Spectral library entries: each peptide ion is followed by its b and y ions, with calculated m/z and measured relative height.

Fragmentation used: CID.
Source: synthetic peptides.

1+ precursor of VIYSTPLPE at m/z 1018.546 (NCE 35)
```text
	358.197	2 y3
	376.223	5 b3
	455.250	100 y4
	463.255	9 b4
	556.298	9 y5
	564.303	20 b5
	643.330	19 y6
	661.356	8 b6
	774.440	63 b7
	806.393	16 y7
	871.492	4 b8
```

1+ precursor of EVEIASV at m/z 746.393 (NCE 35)
```text
	229.118	2 b2
	358.161	19 b3
	389.239	8 y4
	471.245	30 b4
	518.282	8 y5
	542.282	100 b5
	629.314	77 b6
```

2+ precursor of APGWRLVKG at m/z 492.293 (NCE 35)
```text
	169.097	4 b2
	204.134	10 y2
	226.119	2 b3
	303.203	2 y3
	341.195	3 b6 2+
	379.737	1 y6 2+
	390.729	6 b7 2+
	408.248	14 y7 2+
	412.198	6 b4
	416.287	4 y4
	454.777	40 b8 2+
	456.774	100 y8 2+
	568.299	3 b5
	572.388	4 y5
	681.383	6 b6
	758.467	6 y6
	780.452	53 b7
	815.489	22 y7
	912.541	2 y8
```

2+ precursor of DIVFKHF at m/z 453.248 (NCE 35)
```text
	166.086	13 y1
	229.118	47 b2
	303.145	23 y2
	328.187	13 b3
	339.192	52 y5 2+
	370.708	11 b6 2+
	395.734	36 y6 2+
	431.240	16 y3
	475.255	3 b4
	578.309	55 y4
	677.377	100 y5
	740.409	6 b6
```

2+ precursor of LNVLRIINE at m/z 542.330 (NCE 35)
```text
	228.134	33 b2
	262.103	41 y2
	327.203	17 b3
	355.240	3 b6 2+
	375.187	8 y3
	411.782	9 b7 2+
	428.766	4 y7 2+
	440.287	6 b4
	468.803	17 b8 2+
	485.788	3 y8 2+
	488.271	8 y4
	596.388	12 b5
	644.373	22 y5
	709.472	24 b6
	757.457	40 y6
	822.556	100 b7
	856.525	34 y7
	936.599	15 b8
	970.568	3 y8
```

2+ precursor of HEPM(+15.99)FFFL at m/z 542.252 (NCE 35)
```text
	267.109	1 b2
	279.170	47 y2
	329.636	1 b5 2+
	403.171	34 b6 2+
	426.239	11 y3
	476.705	100 b7 2+
	511.197	41 b4
	573.307	6 y4
	658.265	16 b5
	720.343	3 y5
	805.334	80 b6
	952.402	36 b7
```

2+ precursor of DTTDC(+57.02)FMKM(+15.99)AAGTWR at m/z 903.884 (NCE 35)
```text
	361.198	8 y2
	519.267	33 y4
	590.305	25 y5
	661.342	50 y6
	687.809	75 y11 2+
	740.256	17 b6
	745.323	33 y12 2+
	795.847	25 y13 2+
	808.377	50 y7
	846.371	100 y14 2+
	936.472	33 y8
	1067.512	33 y9
	1146.426	8 b9
	1214.581	17 y10
	1288.501	8 b11
```